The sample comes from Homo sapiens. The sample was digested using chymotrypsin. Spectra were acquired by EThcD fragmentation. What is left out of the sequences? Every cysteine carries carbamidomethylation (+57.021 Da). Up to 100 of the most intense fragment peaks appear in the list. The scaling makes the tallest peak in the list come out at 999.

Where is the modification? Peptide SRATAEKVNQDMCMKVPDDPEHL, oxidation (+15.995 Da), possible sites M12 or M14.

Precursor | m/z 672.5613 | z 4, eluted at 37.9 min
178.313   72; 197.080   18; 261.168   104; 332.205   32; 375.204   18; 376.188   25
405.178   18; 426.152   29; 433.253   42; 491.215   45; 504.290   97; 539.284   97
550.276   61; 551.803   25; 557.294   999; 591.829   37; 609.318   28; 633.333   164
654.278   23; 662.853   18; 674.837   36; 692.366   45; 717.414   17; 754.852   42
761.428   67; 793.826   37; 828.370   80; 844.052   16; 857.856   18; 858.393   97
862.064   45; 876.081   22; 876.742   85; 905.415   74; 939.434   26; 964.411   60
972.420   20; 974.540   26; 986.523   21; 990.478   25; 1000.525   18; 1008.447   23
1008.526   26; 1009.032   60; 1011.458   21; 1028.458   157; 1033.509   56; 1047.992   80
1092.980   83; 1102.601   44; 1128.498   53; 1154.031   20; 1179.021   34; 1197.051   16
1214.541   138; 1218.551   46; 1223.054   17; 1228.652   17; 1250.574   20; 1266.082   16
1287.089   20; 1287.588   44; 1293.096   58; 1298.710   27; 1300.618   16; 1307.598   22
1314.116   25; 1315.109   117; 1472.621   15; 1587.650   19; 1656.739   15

The modification must be on M14, not on M12, to fit c12++ at 674.837 and c13++ at 754.852. M14 carries the modification: SRATAEKVNQDMCM[Oxidation]KVPDDPEHL.

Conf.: 0.95
Assignments: {"261.17": "c2", "332.21": "c3", "375.20": "internal M[Oxidation]KV", "433.25": "c4", "491.22": "z12+++", "504.29": "c5", "551.80": "c10++", "609.32": "c11++", "633.33": "c6", "674.84": "c12++", "754.85": "c13++", "761.43": "c7", "793.83": "z13++", "828.37": "c14++", "857.86": "z14++", "858.39": "c22+++", "862.06": "z22+++", "905.42": "z8", "964.41": "z16++", "972.42": "y16++", "974.54": "c9", "990.48": "c17++", "1028.46": "z17++", "1033.51": "z9", "1047.99": "c18++", "1092.98": "z18++", "1102.60": "c10", "1128.50": "z19++", "1154.03": "c20++", "1179.02": "z20++", "1214.54": "z21++", "1218.55": "c21++", "1287.09": "c22++", "1287.59": "c22++ isotope", "1472.62": "z12+H", "1587.65": "z13+H"}